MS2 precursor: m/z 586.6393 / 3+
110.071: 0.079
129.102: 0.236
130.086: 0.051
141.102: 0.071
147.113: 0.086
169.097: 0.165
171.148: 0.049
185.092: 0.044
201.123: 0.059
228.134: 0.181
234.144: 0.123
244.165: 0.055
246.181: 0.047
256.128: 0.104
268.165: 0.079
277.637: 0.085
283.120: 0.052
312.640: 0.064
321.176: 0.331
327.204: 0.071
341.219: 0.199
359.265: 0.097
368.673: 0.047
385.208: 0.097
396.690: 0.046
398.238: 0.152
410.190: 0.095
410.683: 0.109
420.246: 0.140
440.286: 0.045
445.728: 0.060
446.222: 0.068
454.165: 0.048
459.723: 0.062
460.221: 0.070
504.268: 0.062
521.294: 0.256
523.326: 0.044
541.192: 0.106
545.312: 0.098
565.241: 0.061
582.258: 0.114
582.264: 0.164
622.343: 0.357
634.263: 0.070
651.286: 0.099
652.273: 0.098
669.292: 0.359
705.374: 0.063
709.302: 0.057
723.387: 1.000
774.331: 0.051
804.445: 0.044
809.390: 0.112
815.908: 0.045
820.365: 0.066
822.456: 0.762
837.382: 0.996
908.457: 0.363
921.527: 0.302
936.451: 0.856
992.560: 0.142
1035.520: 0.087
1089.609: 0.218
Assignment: KSDNHSPAVVTTTVSSK
Estimated probability: 0.99
Modifications: none
Molecular formula: C73H124N22O28
Calculated monoisotopic mass: 1756.8955 Da
Mass error: +0.3 ppm
Share of listed intensity explained: 82%
Cleavages seen: 12 of 16
Neutral mass: 1756.896 Da
Residues the ladder does not order: K1-H5
Interpreted peaks: 110.071 is imm(H) | 129.102 is y1-H2O+ | 130.086 is y1-NH3+ | 141.102 is internal-PA-CO | 147.113 is y1+ | 169.097 is internal-PA | 185.092 is internal-SP | 201.123 is internal-VT | 234.144 is y2+ | 256.128 is internal-SPA | 268.165 is internal-PAV | 283.120 is b5-NH3++ | 321.176 is y3+ | 410.190 is b8-H2O++ | 410.683 is b8-NH3++ | 420.246 is y4+ | 454.165 is internal-SDNH | 459.723 is b9-H2O++ | 460.221 is b9-NH3++ | 504.268 is y5-NH3+ | 521.294 is y5+ | 545.312 is y11++ | 565.241 is b5-NH3+ | 582.264 is b5+ | 622.343 is y6+ | 651.286 is b6-H2O+ | 652.273 is b6-NH3+ | 669.292 is b6+ | 705.374 is y7-H2O+ | 723.387 is y7+ | 804.445 is y8-H2O+ | 809.390 is a8+ | 820.365 is b8-NH3+ | 822.456 is y8+ | 837.382 is b8+ | 908.457 is a9+ | 921.527 is y9+ | 936.451 is b9+ | 992.560 is y10+ | 1035.520 is b10+ | 1089.609 is y11+

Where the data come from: The digesting enzyme was trypsin. The peptides were measured on Orbitrap Fusion Lumos.